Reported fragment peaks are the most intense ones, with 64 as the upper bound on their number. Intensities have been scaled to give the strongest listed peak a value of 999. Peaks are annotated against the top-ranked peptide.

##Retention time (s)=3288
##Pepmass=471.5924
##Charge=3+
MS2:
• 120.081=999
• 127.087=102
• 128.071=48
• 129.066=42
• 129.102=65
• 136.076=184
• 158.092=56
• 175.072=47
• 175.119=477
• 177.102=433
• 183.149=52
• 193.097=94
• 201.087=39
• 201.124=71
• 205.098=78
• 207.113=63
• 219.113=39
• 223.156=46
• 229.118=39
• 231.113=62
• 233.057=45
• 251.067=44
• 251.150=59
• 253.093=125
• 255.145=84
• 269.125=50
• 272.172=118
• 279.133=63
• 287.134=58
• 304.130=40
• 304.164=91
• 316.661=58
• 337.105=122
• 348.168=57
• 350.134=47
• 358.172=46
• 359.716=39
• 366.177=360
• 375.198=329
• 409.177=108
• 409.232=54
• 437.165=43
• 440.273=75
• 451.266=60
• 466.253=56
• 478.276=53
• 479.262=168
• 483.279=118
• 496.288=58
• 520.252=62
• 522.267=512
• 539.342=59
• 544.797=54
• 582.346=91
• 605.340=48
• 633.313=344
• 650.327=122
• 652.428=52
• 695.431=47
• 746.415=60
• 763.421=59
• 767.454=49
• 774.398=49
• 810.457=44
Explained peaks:
175.119 y1
304.164 y2
375.198 y3
522.267 y4
650.327 y5
229.118 b2
366.177 b3
479.262 b4
158.092 y1-NH3
287.134 y2-NH3
358.172 y3-NH3
316.661 y5-H2O^2
348.168 b3-H2O
746.415 b6-NH3
201.124 a2
451.266 a4
201.087 int(AE)
219.113 int(FA)
223.156 int(HI-CO)
251.150 int(HI)
253.093 int(DH)
120.081 imm F
Interpretation: LDHIK[Carbamyl]LQFAER
Probability correct: 0.90
Alternative assignments: none
Share of listed intensity explained: 53%
Bond coverage: 8 of 10
Source protein: Eukaryotic translation initiation factor 5B (PTSG_02481, F2U2B6)
Taxon: Salpingoeca rosetta
Order not shown by the fragments: L1-D2, K5-L6

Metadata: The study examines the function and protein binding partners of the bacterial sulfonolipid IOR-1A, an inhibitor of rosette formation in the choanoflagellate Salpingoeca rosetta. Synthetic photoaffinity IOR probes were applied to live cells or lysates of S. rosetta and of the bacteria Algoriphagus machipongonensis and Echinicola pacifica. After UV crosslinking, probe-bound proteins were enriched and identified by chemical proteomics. The enzyme used for digestion was trypsin.